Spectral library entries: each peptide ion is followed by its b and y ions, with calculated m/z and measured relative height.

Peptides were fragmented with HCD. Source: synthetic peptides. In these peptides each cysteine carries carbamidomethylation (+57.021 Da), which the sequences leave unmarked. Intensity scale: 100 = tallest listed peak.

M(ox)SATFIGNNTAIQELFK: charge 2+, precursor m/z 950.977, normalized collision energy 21
147.113 4 y1
235.075 11 b2
294.181 9 y2
306.112 8 b3
407.159 15 b4
407.265 6 y3
536.308 7 y4
554.228 12 b5
664.366 19 y5
667.312 28 b6
724.333 4 b7
777.451 8 y6
798.425 4 y14 2+
833.944 5 y15 2+
838.376 4 b8
848.488 10 y7
949.535 9 y8
952.419 2 b9
1053.467 4 b10
1063.578 7 y9
1124.504 5 b11
1177.621 15 y10
1234.643 100 y11
1237.588 10 b12
1347.727 44 y12
1365.647 5 b13
1494.795 25 y13
1595.843 14 y14
1607.773 5 b15
1666.880 2 y15
1754.842 3 b16

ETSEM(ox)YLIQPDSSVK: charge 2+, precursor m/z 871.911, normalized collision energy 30
147.113 5 y1
231.098 3 b2
246.181 3 y2
318.130 3 b3
333.213 6 y3
420.245 16 y4
447.172 4 b4
594.208 4 b5
632.325 100 y6
648.829 2 y11 2+
757.271 6 b6
760.384 39 y7
870.355 6 b7
873.468 53 y8
983.439 3 b8
986.552 37 y9
1149.615 30 y10
1296.650 8 y11

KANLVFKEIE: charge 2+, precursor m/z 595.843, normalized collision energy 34
148.060 82 y1
200.139 55 b2
261.145 86 y2
314.182 27 b3
390.187 9 y3
427.266 32 b4
465.774 100 b8 2+
518.282 95 y4
522.316 50 b9 2+
526.335 73 b5
665.350 73 y5
673.403 100 b6
764.419 32 y6
801.498 45 b7
877.503 14 y7
930.541 77 b8
991.546 27 y8
1043.625 14 b9
1062.583 27 y9

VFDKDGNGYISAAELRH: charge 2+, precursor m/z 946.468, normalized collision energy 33
156.077 55 y1
247.144 29 b2
312.178 20 y2
362.171 18 b3
425.262 53 y3
490.266 9 b4
554.305 18 y4
605.293 35 b5
625.342 20 y5
662.314 6 b6
696.379 20 y6
765.887 35 y14 2+
776.357 11 b7
783.411 100 y7
823.400 20 y15 2+
868.934 5 b16 2+
896.495 67 y8
896.934 11 y16 2+
996.442 7 b9
1059.558 31 y9
1116.580 69 y10
1230.623 27 y11
1287.644 74 y12
1402.671 62 y13
1645.793 11 y15

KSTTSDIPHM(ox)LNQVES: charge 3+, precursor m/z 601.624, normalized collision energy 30
106.050 23 y1
216.134 3 b2
235.092 14 y2
317.182 1 b3
334.161 1 y3
367.190 2 b7 2+
484.246 5 b9 2+
505.262 2 b5
557.763 12 b10 2+
614.306 13 b11 2+
620.289 21 b6
671.327 49 b12 2+
689.346 2 y6
733.373 18 b7
735.356 100 b13 2+
784.891 26 b14 2+
830.425 2 b8
849.412 8 b15 2+
967.484 4 b9
1114.520 2 b10

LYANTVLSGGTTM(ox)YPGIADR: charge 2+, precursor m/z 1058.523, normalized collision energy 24
175.119 24 y1
277.155 19 b2
290.146 19 y2
348.192 10 b3
361.183 52 y3
462.235 10 b4
531.289 10 y5
563.282 14 b5
628.341 100 y6
662.351 33 b6
775.435 10 b7
791.405 29 y7
938.440 10 y8
1039.488 10 y9
1197.557 10 y11
1254.578 19 y12
1325.641 5 b13
1341.610 24 y13
1454.694 14 y14

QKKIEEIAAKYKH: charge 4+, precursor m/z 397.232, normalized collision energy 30
156.077 100 y1
224.121 7 y3 2+
257.161 2 b2
284.172 10 y2
288.169 7 y4 2+
323.687 9 y5 2+
359.206 22 y6 2+
378.716 3 b6 2+
401.224 1 y10 3+
415.748 12 y7 2+
443.922 2 y11 3+
447.235 26 y3
477.617 5 b12 3+
480.269 7 y8 2+
486.621 2 y12 3+
544.790 5 y9 2+
575.330 9 y4
601.332 2 y10 2+
646.367 8 y5
717.404 9 y6